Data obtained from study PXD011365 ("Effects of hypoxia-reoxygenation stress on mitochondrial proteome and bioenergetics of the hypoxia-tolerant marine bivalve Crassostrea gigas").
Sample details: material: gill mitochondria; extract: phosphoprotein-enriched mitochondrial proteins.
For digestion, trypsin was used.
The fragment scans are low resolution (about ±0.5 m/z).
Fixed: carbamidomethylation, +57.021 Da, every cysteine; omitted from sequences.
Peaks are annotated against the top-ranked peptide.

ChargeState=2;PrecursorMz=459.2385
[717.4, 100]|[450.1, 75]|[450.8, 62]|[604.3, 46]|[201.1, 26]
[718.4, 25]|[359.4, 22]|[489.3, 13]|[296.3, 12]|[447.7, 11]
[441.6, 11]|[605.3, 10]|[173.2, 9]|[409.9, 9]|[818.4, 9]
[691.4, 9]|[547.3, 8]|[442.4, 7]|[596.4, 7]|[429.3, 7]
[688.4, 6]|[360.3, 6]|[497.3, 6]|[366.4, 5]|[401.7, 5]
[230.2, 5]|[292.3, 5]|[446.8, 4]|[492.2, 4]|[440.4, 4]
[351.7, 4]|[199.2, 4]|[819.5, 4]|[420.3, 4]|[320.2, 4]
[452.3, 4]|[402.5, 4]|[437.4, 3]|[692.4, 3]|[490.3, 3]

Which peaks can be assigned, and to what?
| m/z | ion |
|---|---|
| 489.3 | y4 |
| 604.3 | y5 +D |
| 717.4 | y6 +I |
| 359.4 | y6++ |
| 818.4 | y7 +T |
| 409.9 | y7++ |
| 201.1 | b2 +VT |
| 429.3 | b4 +ID |
| 296.3 | b3-H2O |
| 173.2 | a2 |
| 450.1 | parent-H2O++ |
| 490.3 | y4 iso1 |
| 605.3 | y5 iso1 |
| 718.4 | y6 iso1 |
| 819.5 | y7 iso1 |

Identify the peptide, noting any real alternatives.
VTIDENAR - confident, 99%

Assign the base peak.
At m/z 717.4: y6, corresponding to the last 6 residues (IDENAR), charge 1+.

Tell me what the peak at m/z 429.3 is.
At m/z 429.3: b4, corresponding to the first 4 residues (VTID), charge 1+.

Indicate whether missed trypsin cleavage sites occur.
It has none.

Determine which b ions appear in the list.
b2 and b4.